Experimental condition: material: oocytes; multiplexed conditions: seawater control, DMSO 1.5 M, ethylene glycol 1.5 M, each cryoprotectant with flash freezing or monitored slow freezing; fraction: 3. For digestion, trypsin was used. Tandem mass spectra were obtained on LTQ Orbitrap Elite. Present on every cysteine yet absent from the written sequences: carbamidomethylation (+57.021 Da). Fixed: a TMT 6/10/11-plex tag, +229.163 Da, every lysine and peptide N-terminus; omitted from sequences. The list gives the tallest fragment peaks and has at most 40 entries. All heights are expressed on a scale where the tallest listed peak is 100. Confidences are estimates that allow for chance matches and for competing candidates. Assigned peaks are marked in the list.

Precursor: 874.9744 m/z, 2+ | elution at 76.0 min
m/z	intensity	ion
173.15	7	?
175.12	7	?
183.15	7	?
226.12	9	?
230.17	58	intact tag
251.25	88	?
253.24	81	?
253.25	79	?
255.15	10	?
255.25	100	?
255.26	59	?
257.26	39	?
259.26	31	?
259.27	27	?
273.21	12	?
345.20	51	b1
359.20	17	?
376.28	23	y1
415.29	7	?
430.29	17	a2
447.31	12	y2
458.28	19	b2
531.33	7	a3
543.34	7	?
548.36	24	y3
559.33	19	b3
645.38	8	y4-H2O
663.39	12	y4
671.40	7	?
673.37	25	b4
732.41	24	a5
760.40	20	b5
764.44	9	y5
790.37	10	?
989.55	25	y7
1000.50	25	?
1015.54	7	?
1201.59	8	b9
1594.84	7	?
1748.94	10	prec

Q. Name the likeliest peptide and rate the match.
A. DLTNSPQTDTAK
P(correct): 99%
Lower-ranked matches: -

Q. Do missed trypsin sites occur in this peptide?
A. Missed cleavages: none.

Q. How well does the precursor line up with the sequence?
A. The mass error is -0.9 ppm, as the calculated m/z is 874.9752.

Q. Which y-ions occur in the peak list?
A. y1, y2, y3, y4, y5 and y7.

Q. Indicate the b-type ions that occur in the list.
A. b1, b2, b3, b4, b5 and b9.